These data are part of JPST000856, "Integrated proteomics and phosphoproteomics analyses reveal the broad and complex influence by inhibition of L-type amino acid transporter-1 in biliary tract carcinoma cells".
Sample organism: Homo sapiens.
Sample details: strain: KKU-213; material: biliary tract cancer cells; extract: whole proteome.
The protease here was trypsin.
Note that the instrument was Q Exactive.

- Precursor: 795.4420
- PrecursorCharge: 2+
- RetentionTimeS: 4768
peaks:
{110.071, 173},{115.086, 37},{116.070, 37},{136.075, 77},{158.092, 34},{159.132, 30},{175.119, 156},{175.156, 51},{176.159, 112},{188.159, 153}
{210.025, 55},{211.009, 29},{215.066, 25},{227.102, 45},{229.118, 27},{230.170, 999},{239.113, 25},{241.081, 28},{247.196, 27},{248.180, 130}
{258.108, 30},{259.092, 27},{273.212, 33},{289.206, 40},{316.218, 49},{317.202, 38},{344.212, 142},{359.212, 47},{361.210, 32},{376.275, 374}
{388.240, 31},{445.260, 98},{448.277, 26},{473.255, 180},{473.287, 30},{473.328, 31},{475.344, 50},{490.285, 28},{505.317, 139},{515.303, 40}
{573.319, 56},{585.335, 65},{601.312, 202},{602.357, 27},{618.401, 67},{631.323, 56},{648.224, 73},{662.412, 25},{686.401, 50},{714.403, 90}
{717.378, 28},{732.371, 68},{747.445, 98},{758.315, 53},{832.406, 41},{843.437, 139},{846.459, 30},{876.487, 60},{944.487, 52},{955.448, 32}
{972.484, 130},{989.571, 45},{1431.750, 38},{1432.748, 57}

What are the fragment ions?
376.275  y1
505.317  y2
618.401  y3
747.445  y4
876.487  y5
989.571  y6
344.212  b1
473.255  b2
601.312  b3
714.403  b4
843.437  b5
972.484  b6
955.448  b6-17
316.218  a1
445.260  a2
573.319  a3
686.401  a4
944.487  a6
230.170  intact tag

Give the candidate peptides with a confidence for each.
[+229.1629]-NEQLEEIEK[+229.1629], probability 99%

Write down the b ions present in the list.
b1, b2, b3, b4, b5 and b6.